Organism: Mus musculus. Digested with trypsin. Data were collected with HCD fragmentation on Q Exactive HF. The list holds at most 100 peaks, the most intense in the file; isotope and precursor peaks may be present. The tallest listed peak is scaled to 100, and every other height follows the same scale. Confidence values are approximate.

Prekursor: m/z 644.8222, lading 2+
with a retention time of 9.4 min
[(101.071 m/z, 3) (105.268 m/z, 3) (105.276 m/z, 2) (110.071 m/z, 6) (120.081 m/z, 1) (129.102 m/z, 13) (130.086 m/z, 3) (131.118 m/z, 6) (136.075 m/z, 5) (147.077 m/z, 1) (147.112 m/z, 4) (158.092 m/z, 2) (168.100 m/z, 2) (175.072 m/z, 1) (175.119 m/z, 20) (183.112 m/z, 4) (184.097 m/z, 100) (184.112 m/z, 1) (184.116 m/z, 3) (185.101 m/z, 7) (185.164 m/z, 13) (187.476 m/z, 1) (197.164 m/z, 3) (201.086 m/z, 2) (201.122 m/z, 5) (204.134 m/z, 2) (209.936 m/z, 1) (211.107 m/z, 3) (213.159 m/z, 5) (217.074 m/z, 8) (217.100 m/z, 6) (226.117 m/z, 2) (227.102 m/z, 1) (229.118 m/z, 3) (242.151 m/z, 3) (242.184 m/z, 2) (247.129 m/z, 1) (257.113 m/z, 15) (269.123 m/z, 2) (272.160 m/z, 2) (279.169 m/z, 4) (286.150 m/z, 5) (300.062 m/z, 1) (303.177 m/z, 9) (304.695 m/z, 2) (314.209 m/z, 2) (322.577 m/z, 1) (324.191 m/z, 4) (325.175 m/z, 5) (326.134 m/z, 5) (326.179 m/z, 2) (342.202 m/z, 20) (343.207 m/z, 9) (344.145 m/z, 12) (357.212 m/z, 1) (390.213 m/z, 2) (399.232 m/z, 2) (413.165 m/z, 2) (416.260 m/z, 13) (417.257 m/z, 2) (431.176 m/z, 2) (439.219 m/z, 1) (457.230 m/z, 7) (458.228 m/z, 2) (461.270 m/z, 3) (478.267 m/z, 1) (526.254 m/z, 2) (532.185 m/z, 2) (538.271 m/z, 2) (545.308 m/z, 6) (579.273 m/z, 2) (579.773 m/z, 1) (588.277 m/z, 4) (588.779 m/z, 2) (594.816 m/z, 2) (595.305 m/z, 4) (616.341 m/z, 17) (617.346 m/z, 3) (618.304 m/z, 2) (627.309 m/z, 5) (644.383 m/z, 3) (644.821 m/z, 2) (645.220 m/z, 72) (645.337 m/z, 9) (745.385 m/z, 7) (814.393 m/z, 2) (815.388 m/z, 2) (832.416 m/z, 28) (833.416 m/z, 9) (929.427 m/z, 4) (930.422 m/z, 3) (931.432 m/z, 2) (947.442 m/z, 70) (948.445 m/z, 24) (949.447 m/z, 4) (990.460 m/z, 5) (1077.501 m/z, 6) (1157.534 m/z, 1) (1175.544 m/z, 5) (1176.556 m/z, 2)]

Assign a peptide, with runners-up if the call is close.
  LK[+100.0160]DSEAELQR	almost certain

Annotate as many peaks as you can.
175.119 [y1], 303.177 [y2], 416.260 [y3], 545.308 [y4], 616.341 [y5], 745.385 [y6], 832.416 [y7], 947.442 [y8], 1175.544 [y9], 588.277 [y9(2+)], 342.202 [b2], 457.230 [b3], 158.092 [y1-NH3], 286.150 [y2-NH3], 399.232 [y3-NH3], 929.427 [y8-H2O], 1157.534 [y9-H2O], 579.273 [y9-H2O(2+)], 324.191 [b2-H2O], 325.175 [b2-NH3], 439.219 [b3-H2O], 526.254 [b4-H2O], 314.209 [a2], 644.821 [precursor(2+)], 201.086 [EA internal], 242.151 [LQ internal], 344.145 [K[+100.0160]D internal], 413.165 [K[+100.0160]DS-H2O internal], 431.176 [K[+100.0160]DS internal], 101.071 [imm Q], 326.179 [b2-NH3 13C], 343.207 [b2 13C], 579.773 [y9-H2O(2+) 13C], 588.779 [y9(2+) 13C], 617.346 [y5 13C], 833.416 [y7 13C], 930.422 [y8-H2O 13C], 931.432 [y8-H2O 13C2], 948.445 [y8 13C], 949.447 [y8 13C2], 1176.556 [y9 13C]

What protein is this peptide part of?
Septin-7 (Septin7, O55131), residues 371 to 380.

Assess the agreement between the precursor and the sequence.
Calc. m/z 644.8226, error -0.6 ppm.